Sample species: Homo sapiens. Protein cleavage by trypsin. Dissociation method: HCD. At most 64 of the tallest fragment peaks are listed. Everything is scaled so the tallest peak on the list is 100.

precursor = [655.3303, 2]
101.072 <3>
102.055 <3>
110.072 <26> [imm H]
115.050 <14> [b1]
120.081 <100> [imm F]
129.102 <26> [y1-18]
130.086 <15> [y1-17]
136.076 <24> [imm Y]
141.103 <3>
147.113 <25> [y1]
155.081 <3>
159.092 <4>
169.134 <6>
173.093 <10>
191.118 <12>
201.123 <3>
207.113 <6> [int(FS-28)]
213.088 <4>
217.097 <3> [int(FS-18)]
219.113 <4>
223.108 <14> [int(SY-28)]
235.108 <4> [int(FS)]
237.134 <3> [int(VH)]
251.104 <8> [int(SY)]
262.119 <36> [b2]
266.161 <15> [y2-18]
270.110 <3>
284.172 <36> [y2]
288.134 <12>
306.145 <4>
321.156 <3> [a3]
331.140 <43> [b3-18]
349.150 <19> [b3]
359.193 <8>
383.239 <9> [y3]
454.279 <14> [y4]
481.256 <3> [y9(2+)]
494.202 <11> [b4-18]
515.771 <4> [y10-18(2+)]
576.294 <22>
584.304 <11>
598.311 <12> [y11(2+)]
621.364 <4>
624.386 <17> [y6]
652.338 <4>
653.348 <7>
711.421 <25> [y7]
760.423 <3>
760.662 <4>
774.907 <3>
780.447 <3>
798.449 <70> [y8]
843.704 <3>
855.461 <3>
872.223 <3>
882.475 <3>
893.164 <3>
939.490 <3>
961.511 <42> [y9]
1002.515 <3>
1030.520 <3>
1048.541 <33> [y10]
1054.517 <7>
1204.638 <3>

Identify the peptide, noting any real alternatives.
[Carbamyl]-AFSYSSGLAVHK
Estimated confidence: almost certain, 99%

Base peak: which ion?
The ion imm F accounts for m/z 120.081: the immonium ion of phenylalanine.

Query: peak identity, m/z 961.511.
Ion y9 is the peak at m/z 961.511: the last 9 residues (YSSGLAVHK), charge 1+.

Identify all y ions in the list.
y1, y2, y3, y4, y6, y7, y8, y9, y10 and y11.

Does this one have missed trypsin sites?
It has none.